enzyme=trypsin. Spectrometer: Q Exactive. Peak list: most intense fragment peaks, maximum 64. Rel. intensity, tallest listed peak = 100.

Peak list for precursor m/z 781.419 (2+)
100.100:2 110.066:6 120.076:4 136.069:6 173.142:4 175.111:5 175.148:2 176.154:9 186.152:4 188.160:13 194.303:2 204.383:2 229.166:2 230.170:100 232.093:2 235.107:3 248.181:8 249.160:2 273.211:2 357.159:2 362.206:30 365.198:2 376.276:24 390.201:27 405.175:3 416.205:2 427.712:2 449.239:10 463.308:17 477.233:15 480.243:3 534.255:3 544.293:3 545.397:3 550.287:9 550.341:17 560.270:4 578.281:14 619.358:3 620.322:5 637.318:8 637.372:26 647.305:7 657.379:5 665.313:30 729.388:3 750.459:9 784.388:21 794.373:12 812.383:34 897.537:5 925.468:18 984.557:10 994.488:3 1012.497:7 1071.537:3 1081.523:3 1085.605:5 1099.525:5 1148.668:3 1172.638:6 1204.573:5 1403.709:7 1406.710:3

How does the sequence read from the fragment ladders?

Precursor: m/z 781.419; charge: 2+; neutral mass: 1560.823 Da.

Take water plus a proton (19.018) as the start and read the y series from the C-terminus:
y1 376.276: +357.258 = K(+229.16)
y2 463.308: +87.032 = S
y3 550.341: +87.033 = S
y4 637.372: +87.031 = S
y5 750.459: +113.087 = L/I
y7 984.557: +234.098 = a gap consistent with A + Y, or F + S, or H + P
y8 1085.605: +101.048 = T
y9 1172.638: +87.033 = S
From the last y ion to the intact peptide (MH+): 389.19 = C(+57.02) with the terminal +229.16

Start at 1.007 (a proton) and follow the b series from the N-terminus:
b1 390.201: +389.194 = C(+57.02) with the terminal +229.16
b2 477.233: +87.032 = S
b3 578.281: +101.048 = T
b4 665.313: +87.032 = S
b5 812.383: +147.070 = F
b6 925.468: +113.085 = L/I
b7 1012.497: +87.029 = S
b8 1099.525: +87.028 = S
Taking water and the last b ion from MH+ leaves 444.30 = a gap consistent with K(+229.16) + S

(tmt)-C(cam)STSFISSSK(tmt) is the matched peptide, and its calculated mass is 1560.822 Da. The masses do not tell L from I, so that choice is not read from the ladders.

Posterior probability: 99%
Fragment assignments: 376.28 [y1]; 463.31 [y2]; 550.34 [y3]; 637.37 [y4]; 750.46 [y5]; 984.56 [y7]; 1085.61 [y8]; 1172.64 [y9]; 390.20 [b1]; 477.23 [b2]; 578.28 [b3]; 665.31 [b4]; 812.38 [b5]; 925.47 [b6]; 1012.50 [b7]; 1099.53 [b8]; 619.36 [y4-18]; 560.27 [b3-18]; 647.31 [b4-18]; 794.37 [b5-18]; 994.49 [b7-18]; 1081.52 [b8-18]; 362.21 [a1]; 449.24 [a2]; 550.29 [a3]; 637.32 [a4]; 784.39 [a5]; 1071.54 [a8]; 235.11 [int SF]; 230.17 [cleaved tag]